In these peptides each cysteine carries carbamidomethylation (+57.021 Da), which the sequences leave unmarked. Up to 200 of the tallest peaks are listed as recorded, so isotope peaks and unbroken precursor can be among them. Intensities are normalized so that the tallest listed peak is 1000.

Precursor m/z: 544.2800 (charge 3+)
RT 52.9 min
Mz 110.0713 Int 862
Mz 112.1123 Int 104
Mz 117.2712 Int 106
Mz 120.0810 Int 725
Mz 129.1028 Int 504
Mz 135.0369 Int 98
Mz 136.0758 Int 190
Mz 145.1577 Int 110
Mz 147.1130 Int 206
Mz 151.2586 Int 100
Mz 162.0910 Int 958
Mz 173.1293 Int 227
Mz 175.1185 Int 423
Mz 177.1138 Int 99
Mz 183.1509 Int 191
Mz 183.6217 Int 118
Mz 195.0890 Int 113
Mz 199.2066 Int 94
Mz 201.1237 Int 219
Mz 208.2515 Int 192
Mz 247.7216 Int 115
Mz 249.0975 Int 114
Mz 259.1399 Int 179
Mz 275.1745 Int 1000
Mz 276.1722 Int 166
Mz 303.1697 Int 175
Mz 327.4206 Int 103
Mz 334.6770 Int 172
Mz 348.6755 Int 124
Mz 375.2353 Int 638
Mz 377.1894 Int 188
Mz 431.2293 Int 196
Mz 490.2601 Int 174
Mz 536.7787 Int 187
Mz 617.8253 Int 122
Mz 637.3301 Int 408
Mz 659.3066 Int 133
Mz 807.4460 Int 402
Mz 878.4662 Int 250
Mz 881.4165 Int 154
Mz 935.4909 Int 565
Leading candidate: [Delta:H(2)C(2)]-LYQQHGAGLFDVTR
Match confidence: 90%
Calculated monoisotopic mass: 1629.8263 Da
Precursor error: -5.0 ppm
Matched intensity: 63%
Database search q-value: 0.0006
Residues whose order the peaks leave open: L1-Y2, A7-G8, V12-T13
Interpreted peaks: 175.1185 y1, 375.2353 y3, 490.2601 y4, 637.3301 y5, 878.4662 y8, 935.4909 y9, 536.7787 y10(2+), 303.1697 b2, 431.2293 b3, 348.6755 b5(2+), 377.1894 b6(2+), 881.4165 b8, 259.1399 y2-NH3, 112.1123 a1, 275.1745 a2, 173.1293 int. VT-CO, 195.0890 int. HG, 201.1237 int. VT, 110.0713 imm(H), 120.0810 imm(F), 136.0758 imm(Y)

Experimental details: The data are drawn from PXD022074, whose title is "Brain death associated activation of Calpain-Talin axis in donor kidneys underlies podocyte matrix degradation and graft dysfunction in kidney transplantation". Sample origin: Homo sapiens. Conditions of this sample: run type: fraction series; material: kidney cortex biopsy, pooled; fraction: gel slice 14. Proteolysis: trypsin. The instrument used was Q Exactive HF.